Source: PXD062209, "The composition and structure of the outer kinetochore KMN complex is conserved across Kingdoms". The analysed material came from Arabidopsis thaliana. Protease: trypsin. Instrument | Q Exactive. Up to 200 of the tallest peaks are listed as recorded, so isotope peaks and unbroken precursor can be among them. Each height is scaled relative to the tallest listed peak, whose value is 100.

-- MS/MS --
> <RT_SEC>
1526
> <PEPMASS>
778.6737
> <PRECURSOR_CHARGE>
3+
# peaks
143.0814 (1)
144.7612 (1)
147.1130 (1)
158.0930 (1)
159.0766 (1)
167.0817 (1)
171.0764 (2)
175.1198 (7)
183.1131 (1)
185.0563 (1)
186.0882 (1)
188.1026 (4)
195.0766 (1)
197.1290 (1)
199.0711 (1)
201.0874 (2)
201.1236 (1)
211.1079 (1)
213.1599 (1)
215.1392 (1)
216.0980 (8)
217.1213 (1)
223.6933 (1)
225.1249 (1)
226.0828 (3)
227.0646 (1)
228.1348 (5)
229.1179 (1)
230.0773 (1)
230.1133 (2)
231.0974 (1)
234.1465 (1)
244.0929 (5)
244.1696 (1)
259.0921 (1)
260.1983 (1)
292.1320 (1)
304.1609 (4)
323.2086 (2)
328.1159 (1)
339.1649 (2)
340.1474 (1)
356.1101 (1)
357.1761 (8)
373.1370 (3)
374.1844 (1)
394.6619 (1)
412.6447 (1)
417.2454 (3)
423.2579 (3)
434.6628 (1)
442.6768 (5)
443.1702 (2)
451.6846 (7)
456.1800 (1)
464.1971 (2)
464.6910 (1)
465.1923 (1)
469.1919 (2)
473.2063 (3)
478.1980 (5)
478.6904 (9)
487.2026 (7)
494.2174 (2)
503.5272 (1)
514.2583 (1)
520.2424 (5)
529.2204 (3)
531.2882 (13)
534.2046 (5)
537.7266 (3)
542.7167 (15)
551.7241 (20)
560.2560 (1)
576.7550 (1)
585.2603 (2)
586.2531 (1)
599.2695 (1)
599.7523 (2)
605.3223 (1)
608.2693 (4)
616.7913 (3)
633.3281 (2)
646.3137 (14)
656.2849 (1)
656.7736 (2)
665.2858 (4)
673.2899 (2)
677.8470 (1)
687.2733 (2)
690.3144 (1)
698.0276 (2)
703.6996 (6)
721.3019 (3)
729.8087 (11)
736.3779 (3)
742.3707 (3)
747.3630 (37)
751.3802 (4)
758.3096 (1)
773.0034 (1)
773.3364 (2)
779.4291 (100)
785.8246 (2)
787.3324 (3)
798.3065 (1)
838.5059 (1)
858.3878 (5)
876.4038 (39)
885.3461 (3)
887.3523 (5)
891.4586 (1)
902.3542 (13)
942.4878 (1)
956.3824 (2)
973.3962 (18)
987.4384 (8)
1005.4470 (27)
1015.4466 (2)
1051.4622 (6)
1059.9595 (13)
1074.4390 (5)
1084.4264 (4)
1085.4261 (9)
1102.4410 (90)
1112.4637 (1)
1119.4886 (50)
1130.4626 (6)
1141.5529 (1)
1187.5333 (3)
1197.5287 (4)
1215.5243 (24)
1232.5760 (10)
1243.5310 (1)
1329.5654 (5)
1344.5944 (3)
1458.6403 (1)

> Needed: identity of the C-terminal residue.
Arginine, i.e. R.

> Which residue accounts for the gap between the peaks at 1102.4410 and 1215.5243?
Gap 113.0833: leucine or isoleucine (L/I), residue mass 113.0841.

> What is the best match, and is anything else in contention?
NTGDRENDAEINEETDNLER
Probability: 0.99

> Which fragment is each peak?
158.0930 y1-NH3 | 159.0766 int TG | 175.1198 y1 | 188.1026 a2 | 199.0711 b2-NH3 | 201.0874 int AE | 216.0980 b2 | 226.0828 int EN-H2O | 228.1348 int IN | 230.0773 int ND | 231.0974 int ET | 244.0929 int EN | 259.0921 int EE | 304.1609 y2 | 339.1649 int EIN-H2O | 357.1761 int EIN | 373.1370 int NEE | 374.1844 y6++ | 417.2454 y3 | 442.6768 b8-H2O++ | 443.1702 b8-NH3++ | 451.6846 b8++ | 478.1980 b9-H2O++ | 478.6904 b9-NH3++ | 487.2026 b9++ | 494.2174 y8-H2O++ | 514.2583 y4-NH3 | 531.2882 y4 | 542.7167 b10-H2O++ | 551.7241 b10++ | 599.7523 b11-NH3++ | 608.2693 b11++ | 616.7913 y10++ | 646.3137 y5 | 656.2849 b12-H2O++ | 656.7736 b12-NH3++ | 665.2858 b12++ | 673.2899 b6 | 721.3019 b13-NH3++ | 729.8087 b13++ | 747.3630 y6 | 773.0034 prec-NH3+++ | 773.3364 prec-NH3+++ isotope | 787.3324 b7 | 858.3878 y7-H2O | 876.4038 y7 | 902.3542 b8 | 973.3962 b9 | 987.4384 y8-H2O | 1005.4470 y8 | 1059.9595 y18++ | 1074.4390 a10 | 1084.4264 b10-H2O | 1102.4410 b10 | 1119.4886 y9 | 1187.5333 a11 | 1215.5243 b11 | 1232.5760 y10 | 1329.5654 b12 | 1344.5944 y11-NH3

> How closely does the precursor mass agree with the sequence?
The m/z should be 778.6741 in theory, so the error is -0.5 ppm.